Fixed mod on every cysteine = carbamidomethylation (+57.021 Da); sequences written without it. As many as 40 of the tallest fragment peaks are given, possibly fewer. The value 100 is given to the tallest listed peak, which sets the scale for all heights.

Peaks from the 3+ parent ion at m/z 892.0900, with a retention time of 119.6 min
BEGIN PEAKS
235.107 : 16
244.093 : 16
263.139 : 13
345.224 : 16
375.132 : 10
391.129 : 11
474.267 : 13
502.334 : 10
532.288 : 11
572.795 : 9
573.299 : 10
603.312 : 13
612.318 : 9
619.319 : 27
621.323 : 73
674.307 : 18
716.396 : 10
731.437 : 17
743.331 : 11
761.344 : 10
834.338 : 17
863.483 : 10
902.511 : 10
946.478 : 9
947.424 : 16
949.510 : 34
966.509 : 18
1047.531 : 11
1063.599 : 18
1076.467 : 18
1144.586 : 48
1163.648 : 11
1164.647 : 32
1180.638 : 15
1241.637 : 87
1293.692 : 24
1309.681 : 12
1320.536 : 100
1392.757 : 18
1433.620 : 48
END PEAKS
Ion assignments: 345.224 [y3] | 474.267 [y4] | 603.312 [y5] | 716.396 [y6] | 946.478 [y8] | 1047.531 [y9] | 1144.586 [y10] | 572.795 [y10(2+)] | 1241.637 [y11] | 621.323 [y11(2+)] | 674.307 [b5] | 834.338 [b6] | 947.424 [b7] | 1076.467 [b8] | 1320.536 [b10] | 1433.620 [b11] | 612.318 [y11-18(2+)] | 573.299 [y10(2+) isotope]
Best hit: RWMEACLEEDLPPTTELEEGLR
Confidence in the match: secure
Modified residues: only the fixed ones
Theoretical neutral mass: 2673.2415 Da
Explained intensity: 60%
Backbone bonds with an ion: 13 of 21
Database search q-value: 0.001
Source protein: IQ motif containing GTPase activating protein 2 (iqgap2, A0A8C4IQQ0)
Neutral mass: 2673.248 Da
Stretches of unproven order: R1-A5, E9-D10, T15-E16, G20-R22

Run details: Origin (species): Dicentrarchus labrax. Sample details: material: liver; time: 85 days of feeding. Protease used: trypsin. Spectrometer: Q Exactive.